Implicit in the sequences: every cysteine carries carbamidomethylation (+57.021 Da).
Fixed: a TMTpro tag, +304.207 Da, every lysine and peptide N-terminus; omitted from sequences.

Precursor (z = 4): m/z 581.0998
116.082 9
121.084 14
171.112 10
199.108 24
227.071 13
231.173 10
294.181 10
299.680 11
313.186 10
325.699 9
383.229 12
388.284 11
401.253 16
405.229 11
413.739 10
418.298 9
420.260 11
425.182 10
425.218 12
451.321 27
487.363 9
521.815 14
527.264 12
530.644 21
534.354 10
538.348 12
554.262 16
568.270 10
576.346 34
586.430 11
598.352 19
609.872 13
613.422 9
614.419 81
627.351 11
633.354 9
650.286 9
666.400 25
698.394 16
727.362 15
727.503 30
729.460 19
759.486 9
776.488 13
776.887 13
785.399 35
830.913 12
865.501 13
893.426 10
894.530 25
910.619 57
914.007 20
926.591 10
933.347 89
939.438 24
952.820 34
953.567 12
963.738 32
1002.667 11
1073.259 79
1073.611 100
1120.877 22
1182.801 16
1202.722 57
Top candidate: PLVIQAMPTLIELM(ox)K [60%]
Observed mass: 2320.370 Da
Ions assigned:
y1 +K	451.32
y2 +M(ox)	598.35
y2 2+	299.68
y5 +IEL	953.57
y9 2+	698.39
b3 +PLV	614.42
b4 +I	727.50
b6 +QA	926.59
y2-CH4SO	534.35
y9-CH4SO 2+	666.40
a2	487.36
a3	586.43

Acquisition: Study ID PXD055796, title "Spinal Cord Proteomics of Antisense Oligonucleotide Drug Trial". Species: Homo sapiens. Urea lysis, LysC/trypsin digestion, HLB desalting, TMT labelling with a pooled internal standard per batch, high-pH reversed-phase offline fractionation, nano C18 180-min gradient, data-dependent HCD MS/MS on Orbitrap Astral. Sample details: run type: fraction series; material: spinal cord tissue; extract: high-pH reversed-phase peptide fraction; fraction: 55. Proteolysis was carried out with trypsin. Fragmentation: HCD; instrument: Orbitrap Astral.